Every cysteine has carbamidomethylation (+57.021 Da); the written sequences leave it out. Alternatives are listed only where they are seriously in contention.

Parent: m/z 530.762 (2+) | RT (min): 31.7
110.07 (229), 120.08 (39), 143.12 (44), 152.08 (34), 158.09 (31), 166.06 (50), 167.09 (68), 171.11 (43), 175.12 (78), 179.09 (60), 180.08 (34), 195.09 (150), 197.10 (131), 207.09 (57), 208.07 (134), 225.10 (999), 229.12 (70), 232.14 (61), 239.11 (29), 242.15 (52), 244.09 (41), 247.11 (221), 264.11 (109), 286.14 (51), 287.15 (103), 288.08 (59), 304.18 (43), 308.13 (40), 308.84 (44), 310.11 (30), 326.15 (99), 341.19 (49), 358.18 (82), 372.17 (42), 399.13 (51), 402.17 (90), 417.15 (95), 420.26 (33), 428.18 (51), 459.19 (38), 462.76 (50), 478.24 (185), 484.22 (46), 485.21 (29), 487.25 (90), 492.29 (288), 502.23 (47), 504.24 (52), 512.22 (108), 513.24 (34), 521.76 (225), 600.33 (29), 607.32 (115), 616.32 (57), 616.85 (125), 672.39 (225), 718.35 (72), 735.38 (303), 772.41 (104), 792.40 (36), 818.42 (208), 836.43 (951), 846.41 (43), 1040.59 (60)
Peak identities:
mz,ion
225.10,b2
836.43,y7
735.38,y6
492.29,y4
110.07,imm H
521.76,p-H2O++
818.42,y7-H2O
478.24,y8-H2O++
197.10,a2
607.32,y5
326.15,b3
487.25,y8++
175.12,y1
718.35,y6-NH3
232.14,y2
207.09,b2-H2O
504.24,internal-QDFL
143.12,internal-LG-CO
171.11,internal-LG
244.09,internal-QD
308.13,b3-H2O
120.08,imm F
158.09,y1-NH3
239.11,internal-HT
Assignment: SHTQDFLGR
ID confidence: firm
Chemical formula: C45H69N15O15; Intensity explained: 61%; Bond coverage: 7 of 8; Organism: Homo sapiens

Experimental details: Species: Homo sapiens. Fragmentation | HCD.